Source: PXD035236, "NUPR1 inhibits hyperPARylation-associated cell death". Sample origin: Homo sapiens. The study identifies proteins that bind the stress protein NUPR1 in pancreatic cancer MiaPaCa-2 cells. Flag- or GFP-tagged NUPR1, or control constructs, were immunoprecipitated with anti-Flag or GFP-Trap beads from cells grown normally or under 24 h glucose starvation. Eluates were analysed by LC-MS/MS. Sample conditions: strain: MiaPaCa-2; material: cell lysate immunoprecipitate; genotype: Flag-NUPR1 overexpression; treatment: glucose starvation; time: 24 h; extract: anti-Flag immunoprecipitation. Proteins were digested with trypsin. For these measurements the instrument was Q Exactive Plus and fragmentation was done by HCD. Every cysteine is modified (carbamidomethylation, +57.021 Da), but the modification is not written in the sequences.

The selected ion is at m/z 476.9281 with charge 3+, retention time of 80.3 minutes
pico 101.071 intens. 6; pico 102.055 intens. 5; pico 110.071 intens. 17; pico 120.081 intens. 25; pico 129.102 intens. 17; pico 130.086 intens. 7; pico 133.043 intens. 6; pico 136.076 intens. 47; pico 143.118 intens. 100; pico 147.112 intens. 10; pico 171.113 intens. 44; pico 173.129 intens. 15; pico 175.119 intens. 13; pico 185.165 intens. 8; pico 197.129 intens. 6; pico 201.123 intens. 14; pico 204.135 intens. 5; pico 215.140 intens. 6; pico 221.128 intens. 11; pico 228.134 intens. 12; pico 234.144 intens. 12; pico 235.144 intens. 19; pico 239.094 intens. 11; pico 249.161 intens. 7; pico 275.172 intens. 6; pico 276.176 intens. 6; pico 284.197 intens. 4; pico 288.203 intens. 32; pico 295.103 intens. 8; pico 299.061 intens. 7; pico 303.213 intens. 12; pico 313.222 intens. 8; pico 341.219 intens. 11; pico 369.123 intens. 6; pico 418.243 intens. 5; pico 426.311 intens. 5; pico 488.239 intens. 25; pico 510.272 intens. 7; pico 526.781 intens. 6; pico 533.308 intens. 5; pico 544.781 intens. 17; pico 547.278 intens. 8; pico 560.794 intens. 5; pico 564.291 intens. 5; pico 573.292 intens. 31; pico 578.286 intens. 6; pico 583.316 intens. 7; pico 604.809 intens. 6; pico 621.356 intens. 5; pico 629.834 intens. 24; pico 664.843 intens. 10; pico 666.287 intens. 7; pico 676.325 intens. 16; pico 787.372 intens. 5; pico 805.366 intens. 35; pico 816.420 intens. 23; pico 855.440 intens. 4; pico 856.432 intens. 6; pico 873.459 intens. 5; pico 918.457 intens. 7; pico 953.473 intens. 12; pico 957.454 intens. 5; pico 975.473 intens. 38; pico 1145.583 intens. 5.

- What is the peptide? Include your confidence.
  AVIGIGIEEEDRK, secure, 99%

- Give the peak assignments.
  y1 at 147.112, y2 at 303.213, y3 at 418.243, y4 at 547.278, y5 at 676.325, y6 at 805.366, y7 at 918.457, y8 at 975.473, y8++ at 488.239, y9++ at 544.781, y10 at 1145.583, y10++ at 573.292, y11++ at 629.834, b2 at 171.113, b3 at 284.197, b4 at 341.219, y1-H2O at 129.102, y1-NH3 at 130.086, y8-H2O at 957.454, y10-H2O++ at 564.291, a2 at 143.118, a4 at 313.222, internal GIG at 228.134, imm. E at 102.055

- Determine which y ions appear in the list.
  y1, y2, y3, y4, y5, y6, y7, y8, y9, y10 and y11.

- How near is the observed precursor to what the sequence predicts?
  Theoretical m/z = 476.9279, thus error = +0.3 ppm.